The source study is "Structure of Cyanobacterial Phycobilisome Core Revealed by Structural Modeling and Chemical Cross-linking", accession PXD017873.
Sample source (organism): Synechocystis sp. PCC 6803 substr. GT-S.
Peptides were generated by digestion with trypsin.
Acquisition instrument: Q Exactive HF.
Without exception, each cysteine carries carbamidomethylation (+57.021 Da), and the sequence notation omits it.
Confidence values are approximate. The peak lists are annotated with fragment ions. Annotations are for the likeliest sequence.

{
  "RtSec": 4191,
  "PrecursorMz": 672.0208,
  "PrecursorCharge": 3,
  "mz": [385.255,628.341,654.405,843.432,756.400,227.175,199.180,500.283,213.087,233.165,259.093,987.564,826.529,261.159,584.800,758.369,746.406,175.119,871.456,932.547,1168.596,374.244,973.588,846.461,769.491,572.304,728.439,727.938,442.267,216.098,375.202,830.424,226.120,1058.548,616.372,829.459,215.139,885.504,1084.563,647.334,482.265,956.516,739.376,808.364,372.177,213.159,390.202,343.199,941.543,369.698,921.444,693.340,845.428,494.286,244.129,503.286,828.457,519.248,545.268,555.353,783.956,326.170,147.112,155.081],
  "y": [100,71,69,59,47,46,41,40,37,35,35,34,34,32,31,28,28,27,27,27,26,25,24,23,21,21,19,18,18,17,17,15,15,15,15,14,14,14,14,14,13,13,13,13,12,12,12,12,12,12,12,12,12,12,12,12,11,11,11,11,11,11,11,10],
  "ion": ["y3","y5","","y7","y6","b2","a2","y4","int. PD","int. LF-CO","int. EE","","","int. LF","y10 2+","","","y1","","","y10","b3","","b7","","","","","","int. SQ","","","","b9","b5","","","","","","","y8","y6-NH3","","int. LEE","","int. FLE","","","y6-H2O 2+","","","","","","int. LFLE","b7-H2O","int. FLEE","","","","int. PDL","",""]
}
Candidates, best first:
  ILFLEETPDLSQQDPIR (99%)
Monoisotopic mass: 2013.0419 Da
Backbone bonds with an ion: 11 of 16
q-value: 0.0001
From protein: Bacterial ferritin (bfrA, P24602)
Taxon: Synechocystis sp.
Neutral mass: 2013.041 Da
Residues whose order the peaks leave open: L4-E5, E6-T7, P8-D9, P15-I16